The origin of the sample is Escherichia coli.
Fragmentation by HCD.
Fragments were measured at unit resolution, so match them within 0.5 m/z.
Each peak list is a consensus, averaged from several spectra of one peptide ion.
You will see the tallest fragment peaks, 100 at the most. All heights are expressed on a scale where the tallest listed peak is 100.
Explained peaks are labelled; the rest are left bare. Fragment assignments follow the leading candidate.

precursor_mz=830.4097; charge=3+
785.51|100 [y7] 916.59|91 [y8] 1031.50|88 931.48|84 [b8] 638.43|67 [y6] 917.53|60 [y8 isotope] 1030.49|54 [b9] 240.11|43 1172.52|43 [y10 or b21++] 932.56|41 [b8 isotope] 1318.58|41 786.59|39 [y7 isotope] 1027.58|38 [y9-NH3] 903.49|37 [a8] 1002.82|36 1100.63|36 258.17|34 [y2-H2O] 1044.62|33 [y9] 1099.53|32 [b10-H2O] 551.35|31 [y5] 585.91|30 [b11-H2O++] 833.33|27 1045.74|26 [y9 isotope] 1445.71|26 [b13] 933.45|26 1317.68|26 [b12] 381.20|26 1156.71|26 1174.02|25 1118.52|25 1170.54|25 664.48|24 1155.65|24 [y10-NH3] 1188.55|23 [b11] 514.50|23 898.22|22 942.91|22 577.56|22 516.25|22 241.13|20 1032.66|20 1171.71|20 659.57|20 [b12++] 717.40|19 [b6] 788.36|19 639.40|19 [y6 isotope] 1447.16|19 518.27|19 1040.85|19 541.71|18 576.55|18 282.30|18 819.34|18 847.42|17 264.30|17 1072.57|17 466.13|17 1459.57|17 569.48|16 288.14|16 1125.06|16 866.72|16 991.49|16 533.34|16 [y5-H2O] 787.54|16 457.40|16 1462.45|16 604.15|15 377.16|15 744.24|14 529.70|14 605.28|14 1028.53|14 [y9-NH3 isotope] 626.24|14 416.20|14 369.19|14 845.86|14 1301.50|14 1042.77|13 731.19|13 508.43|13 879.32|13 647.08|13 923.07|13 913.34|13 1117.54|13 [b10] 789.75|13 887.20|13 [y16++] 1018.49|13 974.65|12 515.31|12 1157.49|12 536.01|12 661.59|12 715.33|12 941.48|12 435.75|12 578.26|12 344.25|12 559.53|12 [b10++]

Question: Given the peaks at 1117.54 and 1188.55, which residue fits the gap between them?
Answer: Peak-to-peak difference 71.01; matches alanine (A), residue mass 71.04.

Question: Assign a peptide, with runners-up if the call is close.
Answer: AMTYHLDVVSAEQQMFSGL[+6.0201]VEK 99%

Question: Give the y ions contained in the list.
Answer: y5, y6, y7, y8, y9 and y16.